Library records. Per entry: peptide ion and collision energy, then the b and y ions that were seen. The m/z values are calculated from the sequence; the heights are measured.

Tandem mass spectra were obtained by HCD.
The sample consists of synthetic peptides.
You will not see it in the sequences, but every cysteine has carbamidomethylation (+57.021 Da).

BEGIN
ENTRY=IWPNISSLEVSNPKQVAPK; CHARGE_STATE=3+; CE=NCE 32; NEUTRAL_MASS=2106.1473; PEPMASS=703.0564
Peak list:
1) 147.113;518 y(1)+
2) 244.166;537 y(2)+
3) 300.171;543 b(2)+
4) 315.203;129 y(3)+
5) 511.266;88 b(4)+
6) 698.893;103 y(13)++
7) 742.409;374 y(14)++
8) 767.477;131 y(7)+
9) 798.951;285 y(15)++
10) 855.973;247 y(16)++
11) 904.499;999 y(17)++
12) 968.552;322 y(9)+
13) 1067.621;229 y(10)+
14) 1196.663;252 y(11)+
END

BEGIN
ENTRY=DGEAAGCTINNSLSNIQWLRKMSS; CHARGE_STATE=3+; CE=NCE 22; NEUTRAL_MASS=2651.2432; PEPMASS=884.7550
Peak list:
1) 106.050;19 y(1)+
2) 173.056;53 b(2)+
3) 193.082;22 y(2)+
4) 302.098;218 b(3)+
5) 373.135;259 b(4)+
6) 444.173;301 b(5)+
7) 501.194;67 b(6)+
8) 661.225;42 b(7)+
9) 721.403;105 y(6)+
10) 775.411;104 y(13)++
11) 832.433;255 y(14)++
12) 889.454;218 y(15)++
13) 945.996;178 y(16)++
14) 996.520;267 y(17)++
15) 1076.536;233 y(18)++
16) 1105.046;999 y(19)++
17) 1140.565;484 y(20)++
18) 1176.083;178 y(21)++
END

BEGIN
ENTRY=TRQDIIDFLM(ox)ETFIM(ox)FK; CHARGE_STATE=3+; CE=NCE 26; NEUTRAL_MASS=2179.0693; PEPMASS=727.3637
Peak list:
1) 294.181;167 y(2)+
2) 441.217;170 y(3)+
3) 495.256;427 b(8)++
4) 539.751;185 y(8)++
5) 554.301;177 y(4)+
6) 614.326;595 b(5)+
7) 701.369;201 y(5)+
8) 802.417;459 y(6)+
9) 842.437;613 b(7)+
10) 931.459;999 y(7)+
11) 989.505;911 b(8)+
12) 1078.495;569 y(8)+
13) 1102.589;558 b(9)+
END

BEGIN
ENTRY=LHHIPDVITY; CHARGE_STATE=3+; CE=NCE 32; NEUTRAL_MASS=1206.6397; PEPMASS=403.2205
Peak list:
1) 182.081;999 y(1)+
2) 251.150;550 b(2)+
3) 283.129;129 y(2)+
4) 357.190;477 b(6)++
5) 388.209;717 b(3)+
6) 406.724;152 b(7)++
7) 501.293;626 b(4)+
8) 713.373;300 b(6)+
9) 812.441;408 b(7)+
END

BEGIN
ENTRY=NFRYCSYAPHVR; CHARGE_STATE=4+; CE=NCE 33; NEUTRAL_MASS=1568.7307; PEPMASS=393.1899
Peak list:
1) 175.119;287 y(1)+
2) 206.127;129 y(3)++
3) 254.653;476 y(4)++
4) 274.187;141 y(2)+
5) 290.172;136 y(5)++
6) 371.703;34 y(6)++
7) 411.246;250 y(3)+
8) 415.219;51 y(7)++
9) 418.220;15 b(3)+
10) 436.880;10 y(10)+++
11) 508.299;999 y(4)+
12) 579.336;313 y(5)+
13) 741.314;11 b(5)+
14) 742.399;80 y(6)+
15) 829.432;46 y(7)+
END

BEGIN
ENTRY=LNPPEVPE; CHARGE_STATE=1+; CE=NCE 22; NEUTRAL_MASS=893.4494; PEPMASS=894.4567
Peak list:
1) 228.134;15 b(2)+
2) 245.113;11 y(2)+
3) 325.187;8 b(3)+
4) 344.182;5 y(3)+
5) 422.240;5 b(4)+
6) 551.282;21 b(5)+
7) 570.277;10 y(5)+
8) 650.351;611 b(6)+
9) 667.330;999 y(6)+
10) 747.404;6 b(7)+
11) 781.373;8 y(7)+
END

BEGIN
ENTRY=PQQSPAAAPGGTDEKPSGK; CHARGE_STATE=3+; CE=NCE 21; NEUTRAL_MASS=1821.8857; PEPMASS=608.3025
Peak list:
1) 226.119;70 b(2)+
2) 323.182;15 y(6)++
3) 354.177;30 b(3)+
4) 388.219;15 y(4)+
5) 441.209;35 b(4)+
6) 536.767;350 y(11)++
7) 538.262;12 b(5)+
8) 572.286;43 y(12)++
9) 609.299;999 b(6)+
10) 645.357;12 y(6)+
11) 680.336;52 b(7)+
12) 691.849;51 y(15)++
13) 735.365;59 y(16)++
14) 751.373;141 b(8)+
15) 799.394;95 y(17)++
16) 863.424;11 y(18)++
17) 918.453;14 y(9)+
18) 975.474;19 y(10)+
19) 1072.527;76 y(11)+
END

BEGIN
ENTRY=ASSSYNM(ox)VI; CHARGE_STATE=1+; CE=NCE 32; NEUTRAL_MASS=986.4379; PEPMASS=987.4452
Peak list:
1) 159.076;169 b(2)+
2) 378.206;502 y(3)+
3) 492.249;203 y(4)+
4) 496.204;245 b(5)+
5) 610.247;457 b(6)+
6) 757.282;999 b(7)+
END

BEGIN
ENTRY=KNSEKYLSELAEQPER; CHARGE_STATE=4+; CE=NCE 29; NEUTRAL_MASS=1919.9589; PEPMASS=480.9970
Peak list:
1) 175.119;159 y(1)+
2) 201.111;173 y(3)++
3) 265.140;4 y(4)++
4) 304.162;53 y(2)+
5) 329.661;7 y(5)++
6) 401.214;999 y(3)+
7) 421.891;5 b(11)+++
8) 432.235;11 b(7)++
9) 459.220;29 b(4)+
10) 475.751;12 b(8)++
11) 488.256;8 y(12)+++
12) 529.273;154 y(4)+
13) 531.270;57 y(13)+++
14) 540.272;173 b(9)++
15) 587.315;33 b(5)+
16) 596.814;159 b(10)++
17) 632.333;155 b(11)++
18) 658.315;87 y(5)+
19) 696.854;101 b(12)++
20) 729.353;27 y(6)+
21) 750.378;19 b(6)+
22) 863.462;35 b(7)+
23) 950.494;13 b(8)+
24) 1079.537;26 b(9)+
25) 1192.621;7 b(10)+
END